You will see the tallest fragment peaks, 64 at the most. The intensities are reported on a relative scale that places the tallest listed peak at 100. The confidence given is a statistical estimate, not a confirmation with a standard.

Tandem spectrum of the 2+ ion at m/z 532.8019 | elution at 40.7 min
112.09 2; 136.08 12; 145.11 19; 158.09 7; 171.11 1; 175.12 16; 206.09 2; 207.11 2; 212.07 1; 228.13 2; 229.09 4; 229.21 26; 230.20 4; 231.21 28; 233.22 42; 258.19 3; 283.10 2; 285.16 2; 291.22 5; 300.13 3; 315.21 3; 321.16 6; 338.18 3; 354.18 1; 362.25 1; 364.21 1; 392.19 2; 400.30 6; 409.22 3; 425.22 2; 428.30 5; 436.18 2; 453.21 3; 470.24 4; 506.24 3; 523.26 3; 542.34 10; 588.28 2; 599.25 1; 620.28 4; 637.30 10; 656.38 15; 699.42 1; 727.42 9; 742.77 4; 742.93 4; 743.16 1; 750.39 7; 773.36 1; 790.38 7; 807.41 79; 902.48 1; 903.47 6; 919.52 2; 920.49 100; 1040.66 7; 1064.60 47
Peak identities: 175.12 [y(1)], 338.18 [y(2)], 409.22 [y(3)], 523.26 [y(4)], 637.30 [y(5)], 750.39 [y(6)], 807.41 [y(7)], 258.19 [b(1)], 315.21 [b(2)], 428.30 [b(3)], 542.34 [b(4)], 656.38 [b(5)], 727.42 [b(6)], 158.09 [y(1)-NH3], 321.16 [y(2)-NH3], 392.19 [y(3)-NH3], 506.24 [y(4)-NH3], 620.28 [y(5)-NH3], 790.38 [y(7)-NH3], 230.20 [a(1)], 400.30 [a(3)], 699.42 [a(6)], 1064.60 [parent], 285.16 [int(GLN)], 300.13 [int(NNA)], 112.09 [imm(R-NH3)], 136.08 [imm(Y)], 145.11 [intact tag]
ID: [+144.1021]-IGLNNAYR
Conf.: near certain, 99%
Mods: an iTRAQ 4-plex tag on the N-terminus
Chemical formula: C44[13C]3H77N14[15N]O13
Theoretical neutral mass: 1063.5896 Da
Error: -0.4 ppm
Explained intensity: 53%
Neutral mass: 1063.589 Da
Order not fixed by the main ion series: none

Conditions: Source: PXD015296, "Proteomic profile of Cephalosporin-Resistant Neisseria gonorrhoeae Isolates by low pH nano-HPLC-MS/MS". In terms of species, the sample is from Neisseria gonorrhoeae. Experimental condition: material: cells; medium: GC agar; time: 20 h growth; extract: whole-cell lysate, tryptic peptides; itraq channels: reference strain ATCC 49226 (114) and three cephalosporin-resistant clinical isolates (115, 116, 117). enzyme=trypsin. Acquisition instrument: Q Exactive.